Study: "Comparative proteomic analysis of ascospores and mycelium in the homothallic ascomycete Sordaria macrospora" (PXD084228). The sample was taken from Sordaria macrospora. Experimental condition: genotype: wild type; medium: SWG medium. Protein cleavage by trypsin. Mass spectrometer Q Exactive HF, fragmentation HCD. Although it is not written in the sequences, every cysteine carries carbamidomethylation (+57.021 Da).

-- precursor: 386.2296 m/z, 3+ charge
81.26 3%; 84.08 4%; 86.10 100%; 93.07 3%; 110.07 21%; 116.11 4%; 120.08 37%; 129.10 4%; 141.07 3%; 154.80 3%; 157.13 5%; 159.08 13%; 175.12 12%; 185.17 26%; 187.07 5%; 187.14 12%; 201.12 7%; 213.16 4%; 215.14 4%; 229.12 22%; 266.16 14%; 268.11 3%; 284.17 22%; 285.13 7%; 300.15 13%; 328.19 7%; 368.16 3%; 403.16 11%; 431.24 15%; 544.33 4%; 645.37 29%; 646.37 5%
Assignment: VLDAITLFHK (confidence 0.99)
PTMs: none
Molecular formula: C55H89N13O14
Calculated monoisotopic mass: 1155.6652 Da
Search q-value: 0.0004
From protein: Uncharacterized protein (SMACR_05767, A0A8S8ZRZ6)
Residues: 9-18
Order not fixed by the main ion series: V1-L2, A4-I5, H9-K10
Fragment assignments:
81.26 3% (n/a); 84.08 4% (imm. K-NH3); 86.10 100% (imm. L/I); 93.07 3% (n/a); 110.07 21% (imm. H); 116.11 4% (n/a); 120.08 37% (imm. F); 129.10 4% (y1-H2O); 141.07 3% (n/a); 154.80 3% (n/a); 157.13 5% (n/a); 159.08 13% (internal DA-CO); 175.12 12% (n/a); 185.17 26% (a2); 187.07 5% (internal DA); 187.14 12% (internal IT-CO); 201.12 7% (internal LD-CO); 213.16 4% (b2); 215.14 4% (internal IT); 229.12 22% (internal LD); 266.16 14% (y2-H2O); 268.11 3% (n/a); 284.17 22% (y2); 285.13 7% (internal FH); 300.15 13% (internal LDA); 328.19 7% (b3); 368.16 3% (n/a); 403.16 11% (n/a); 431.24 15% (y3); 544.33 4% (y4); 645.37 29% (y5); 646.37 5% (n/a)